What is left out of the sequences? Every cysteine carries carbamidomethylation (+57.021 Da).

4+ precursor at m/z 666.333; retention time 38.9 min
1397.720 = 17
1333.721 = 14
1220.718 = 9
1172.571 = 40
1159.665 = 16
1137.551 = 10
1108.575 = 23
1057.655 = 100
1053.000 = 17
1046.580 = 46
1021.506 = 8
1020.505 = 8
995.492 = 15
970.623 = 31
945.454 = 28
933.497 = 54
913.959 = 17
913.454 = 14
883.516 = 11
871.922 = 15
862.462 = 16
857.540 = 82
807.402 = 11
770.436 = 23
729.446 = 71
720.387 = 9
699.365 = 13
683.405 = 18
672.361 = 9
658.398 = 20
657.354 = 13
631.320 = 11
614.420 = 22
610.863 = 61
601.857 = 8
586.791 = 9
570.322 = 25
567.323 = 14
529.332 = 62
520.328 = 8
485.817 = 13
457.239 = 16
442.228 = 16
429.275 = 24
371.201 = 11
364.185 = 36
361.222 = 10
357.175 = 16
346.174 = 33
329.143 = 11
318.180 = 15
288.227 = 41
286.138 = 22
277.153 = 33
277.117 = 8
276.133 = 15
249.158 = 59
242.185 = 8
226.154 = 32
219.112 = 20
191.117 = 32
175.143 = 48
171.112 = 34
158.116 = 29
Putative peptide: VAFAGLDVFESEPKPEMAILM[Oxidation]HSK, 85%; VAFAGLDVFESEPKPEM[Oxidation]AILMHSK, 5%
The fragments leave the site open.
PTMs: oxidation on M21; Molecular formula: C120H188N28O36S2; Intensity explained: 19%; Bonds covered: 10 of 23; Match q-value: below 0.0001; Protein match: D-isomer specific 2-hydroxyacid dehydrogenase, NAD-binding (Fjoh_2461, A5FH27); Precursor neutral mass: 2661.303 Da
Fragment ions, assuming the first: 171.112 = b2; 318.180 = b3; 371.201 = y3; 567.323 = y5-CH4SO; 586.791 = y10 2+; 631.320 = y5; 699.365 = y12 2+; 807.402 = y14 2+; 871.922 = y15 2+; 913.454 = y16-CH4SO 2+; 913.959 = y16-CH4SO 2+ M+1; 945.454 = y16 2+; 1108.575 = y10-CH4SO; 1137.551 = y20 2+; 1172.571 = y10; 1333.721 = y12-CH4SO; 1397.720 = y12

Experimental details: Biological source: Flavobacterium johnsoniae UW101. The sample: strain: UW101; material: soluble fraction; extract: SDS-PAGE gel bands, trypsin digest. Protease: trypsin. Mass spectrometer used: Orbitrap Fusion Lumos.